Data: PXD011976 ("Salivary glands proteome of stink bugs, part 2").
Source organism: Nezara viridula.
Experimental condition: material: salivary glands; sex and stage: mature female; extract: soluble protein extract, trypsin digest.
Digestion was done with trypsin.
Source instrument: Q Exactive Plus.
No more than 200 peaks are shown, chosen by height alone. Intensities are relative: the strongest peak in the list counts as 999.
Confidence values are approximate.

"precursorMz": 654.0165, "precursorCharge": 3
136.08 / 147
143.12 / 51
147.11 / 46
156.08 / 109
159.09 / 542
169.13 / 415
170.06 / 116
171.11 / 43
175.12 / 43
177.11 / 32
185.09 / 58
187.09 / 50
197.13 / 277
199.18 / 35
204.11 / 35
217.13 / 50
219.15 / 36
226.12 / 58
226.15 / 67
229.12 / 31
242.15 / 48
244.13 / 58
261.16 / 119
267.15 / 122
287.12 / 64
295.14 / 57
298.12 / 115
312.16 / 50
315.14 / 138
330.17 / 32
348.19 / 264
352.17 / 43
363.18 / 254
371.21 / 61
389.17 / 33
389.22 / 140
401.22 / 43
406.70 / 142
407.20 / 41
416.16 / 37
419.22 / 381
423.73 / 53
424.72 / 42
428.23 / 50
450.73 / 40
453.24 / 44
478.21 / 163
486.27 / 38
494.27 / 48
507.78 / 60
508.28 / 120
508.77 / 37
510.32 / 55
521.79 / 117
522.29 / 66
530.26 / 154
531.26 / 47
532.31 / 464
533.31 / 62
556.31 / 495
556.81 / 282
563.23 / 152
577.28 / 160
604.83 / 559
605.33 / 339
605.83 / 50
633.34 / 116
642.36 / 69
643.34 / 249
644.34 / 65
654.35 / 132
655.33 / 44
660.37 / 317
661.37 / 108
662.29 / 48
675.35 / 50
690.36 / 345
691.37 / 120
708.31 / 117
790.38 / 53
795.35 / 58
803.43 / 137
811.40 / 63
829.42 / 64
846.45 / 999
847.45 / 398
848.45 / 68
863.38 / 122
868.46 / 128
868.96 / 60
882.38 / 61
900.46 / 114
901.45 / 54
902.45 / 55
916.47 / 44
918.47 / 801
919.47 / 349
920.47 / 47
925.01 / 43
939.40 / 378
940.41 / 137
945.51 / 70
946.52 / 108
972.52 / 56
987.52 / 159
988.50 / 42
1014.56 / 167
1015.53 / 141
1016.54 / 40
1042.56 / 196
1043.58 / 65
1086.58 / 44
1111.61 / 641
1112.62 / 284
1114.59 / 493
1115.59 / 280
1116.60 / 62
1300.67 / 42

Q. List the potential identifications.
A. KPYPFGIDPVWQLASNK
Conf.: 99%
Competing matches: nothing close

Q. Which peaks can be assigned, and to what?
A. 136.08 [imm(Y)], 147.11 [y1], 159.09 [imm(W)], 169.13 [internal-PV-CO], 197.13 [internal-PV], 226.15 [b2], 229.12 [internal-ID], 242.15 [internal-QL], 244.13 [y2-NH3], 261.16 [y2], 312.16 [internal-DPV], 315.14 [internal-WQ], 348.19 [y3], 371.21 [b3-H2O], 389.22 [b3], 401.22 [y4-H2O], 419.22 [y4], 423.73 [y7(2+)], 428.23 [internal-WQL], 450.73 [b8-H2O(2+)], 486.27 [b4], 521.79 [y9(2+)], 522.29 [y9(2+) isotope], 530.26 [internal-PFGID], 531.26 [internal-PFGID isotope], 532.31 [y5], 533.31 [y5 isotope], 633.34 [b5], 642.36 [y6-H2O], 643.34 [y6-NH3], 644.34 [y6-NH3 isotope], 660.37 [y6], 661.37 [y6 isotope], 675.35 [internal-PYPFGI], 690.36 [b6], 691.37 [b6 isotope], 829.42 [y7-NH3], 846.45 [y7], 847.45 [y7 isotope], 848.45 [y7 2nd isotope], 900.46 [b8-H2O], 916.47 [y16(2+)], 918.47 [b8], 919.47 [b8 isotope], 920.47 [b8 2nd isotope], 945.51 [y8], 1015.53 [b9], 1016.54 [b9 isotope], 1042.56 [y9], 1114.59 [b10], 1115.59 [b10 isotope], 1300.67 [b11]
Probably co-isolated: LGYDKPELALSNVFEMH/3 at m/z 654.99, with 156.08 [y1], 171.11 [b2], 287.12 [y2], 416.16 [y3], 563.23 [y4], 662.29 [y5], 863.38 [y7], 987.52 [b9]